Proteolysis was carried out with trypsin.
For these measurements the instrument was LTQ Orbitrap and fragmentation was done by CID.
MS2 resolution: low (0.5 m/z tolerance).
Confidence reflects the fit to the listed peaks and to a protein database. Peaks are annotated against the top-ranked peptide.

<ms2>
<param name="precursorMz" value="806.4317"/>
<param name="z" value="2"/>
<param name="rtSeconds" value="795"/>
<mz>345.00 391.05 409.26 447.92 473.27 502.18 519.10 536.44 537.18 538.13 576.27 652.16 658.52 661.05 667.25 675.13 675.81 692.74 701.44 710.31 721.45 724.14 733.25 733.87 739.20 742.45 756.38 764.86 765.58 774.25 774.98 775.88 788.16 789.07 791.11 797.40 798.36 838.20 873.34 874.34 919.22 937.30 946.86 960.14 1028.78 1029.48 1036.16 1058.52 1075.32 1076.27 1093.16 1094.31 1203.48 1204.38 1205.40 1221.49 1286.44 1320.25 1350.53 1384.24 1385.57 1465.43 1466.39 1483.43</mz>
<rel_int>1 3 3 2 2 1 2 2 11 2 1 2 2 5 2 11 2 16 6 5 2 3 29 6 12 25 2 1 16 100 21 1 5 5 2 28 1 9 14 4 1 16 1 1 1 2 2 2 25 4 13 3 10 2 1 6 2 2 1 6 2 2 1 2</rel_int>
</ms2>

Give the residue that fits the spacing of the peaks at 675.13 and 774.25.
The gap equals 99.12 and corresponds to valine (V), which has a residue mass of 99.07.

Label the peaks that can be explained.
* 537.18 = y4
* 739.20 = y6
* 838.20 = y7
* 937.30 = y8
* 1036.16 = y9
* 1093.16 = y10
* 1221.49 = y11
* 692.74 = y12^2+
* 742.45 = y13^2+
* 675.13 = b6
* 774.25 = b7
* 873.34 = b8
* 1075.32 = b10
* 1203.48 = b11
* 756.38 = b7-18
* 733.25 = b13^2+ or y13-18^2+
* 797.40 = parent-18^2+
* 538.13 = y4 isotope
* 874.34 = b8 isotope
* 1094.31 = y10 isotope

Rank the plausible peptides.
KVYQGVVVSDKM[Oxidation]DK
ID confidence: 99%

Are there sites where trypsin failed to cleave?
2, namely after K1 and K11.